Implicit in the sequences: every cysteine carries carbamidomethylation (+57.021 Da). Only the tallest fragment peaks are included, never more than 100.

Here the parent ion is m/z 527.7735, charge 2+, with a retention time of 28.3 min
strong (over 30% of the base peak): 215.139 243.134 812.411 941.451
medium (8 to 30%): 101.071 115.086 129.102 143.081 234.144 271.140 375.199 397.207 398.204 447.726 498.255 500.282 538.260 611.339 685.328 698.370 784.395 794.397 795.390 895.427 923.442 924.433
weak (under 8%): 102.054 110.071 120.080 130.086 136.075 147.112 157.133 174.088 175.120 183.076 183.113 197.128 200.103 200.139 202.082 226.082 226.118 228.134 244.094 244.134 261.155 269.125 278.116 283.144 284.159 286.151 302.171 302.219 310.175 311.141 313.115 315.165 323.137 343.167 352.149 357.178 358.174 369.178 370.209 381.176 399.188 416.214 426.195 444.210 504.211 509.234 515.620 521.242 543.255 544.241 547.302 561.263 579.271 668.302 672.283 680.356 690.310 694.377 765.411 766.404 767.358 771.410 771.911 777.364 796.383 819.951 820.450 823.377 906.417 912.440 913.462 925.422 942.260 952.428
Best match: IENSLTYSK
Confidence: very strong, 99%
Competing matches: none in contention
Modifications: none
Formula: C46H75N11O17
Calculated monoisotopic mass: 1053.5342 Da
Matched intensity: 62%
Measured neutral mass: 1053.532 Da
Annotation:
mz,ion
102.054,immonium E
129.102,y1-H2O
130.086,y1-NH3
136.075,immonium Y
147.112,y1
174.088,int NS-CO
202.082,int NS
215.139,a2
226.082,int EN-H2O
234.144,y2
243.134,b2
244.094,int EN
284.159,int SLT-H2O
302.171,int SLT
315.165,int NSL
352.149,int TYS
357.178,b3
397.207,y3
416.214,a4
426.195,b4-H2O
444.210,b4
498.255,y4
611.339,y5
680.356,y6-H2O
698.370,y6
794.397,y7-H2O
795.390,y7-NH3
812.411,y7
923.442,y8-H2O
924.433,y8-NH3
941.451,y8

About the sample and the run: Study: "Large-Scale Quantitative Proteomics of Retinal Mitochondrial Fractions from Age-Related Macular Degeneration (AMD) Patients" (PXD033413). Sample species: Homo sapiens. Conditions of this sample: material: retinal pigment epithelium, organelle-enriched fraction; clinical group: no AMD (Minnesota Grading System stage 1). Cleaved with trypsin. These spectra were measured on Orbitrap Fusion Lumos.